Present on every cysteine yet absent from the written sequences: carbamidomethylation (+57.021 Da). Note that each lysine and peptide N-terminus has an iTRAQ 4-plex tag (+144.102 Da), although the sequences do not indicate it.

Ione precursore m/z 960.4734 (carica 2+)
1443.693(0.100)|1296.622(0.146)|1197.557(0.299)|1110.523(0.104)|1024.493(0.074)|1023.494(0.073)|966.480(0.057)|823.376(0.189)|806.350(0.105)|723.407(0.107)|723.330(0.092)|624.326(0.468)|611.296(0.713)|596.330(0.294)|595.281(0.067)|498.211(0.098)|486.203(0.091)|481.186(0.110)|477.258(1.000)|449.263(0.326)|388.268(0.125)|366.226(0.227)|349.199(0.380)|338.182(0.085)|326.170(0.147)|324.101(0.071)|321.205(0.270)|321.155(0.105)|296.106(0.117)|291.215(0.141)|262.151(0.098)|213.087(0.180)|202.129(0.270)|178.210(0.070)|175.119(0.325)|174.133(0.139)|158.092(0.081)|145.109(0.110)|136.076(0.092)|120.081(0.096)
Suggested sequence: GFQFVSSSLPDICYR (prob. 99%)
Mods: only the fixed ones
Intensity explained: 88%
Bond coverage: 12 of 14
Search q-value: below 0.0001
Protein match: CCHC-type zinc finger nucleic acid binding protein (Cnbp, P53996)
Residues: 42-56
Neutral mass: 1918.932 Da
Residues whose order the peaks leave open: S8-L9, P10-D11
Identified fragments: b3 477.258, y4 611.296, b4 624.326, b2 349.199, a3 449.263, y1 175.119, y10 1197.557, a4 596.330, b1 202.129, a2 321.205, y6 823.376, int. PD 213.087, int. LPD 326.170, y11 1296.622, a1 174.133, int. CY-CO 296.106, y3-NH3 481.186, tag ion 145.109, y2-NH3 321.155, y6-NH3 806.350, y9 1110.523, y12 1443.693, y3 498.211, imm(F) 120.081, imm(Y) 136.076, int. PDIC 486.203, y2 338.182, y1-NH3 158.092, y8 isotope 1024.493, y8 1023.494, int. CY 324.101, b8-H2O 966.480

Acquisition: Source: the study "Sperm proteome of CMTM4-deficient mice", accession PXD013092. This sample is of Mus musculus origin. Conditions of this sample: material: sperm; itraq mix: Cmtm4 knockout and wild type. The peptides come from proteins digested with trypsin. Which instrument? Q Exactive.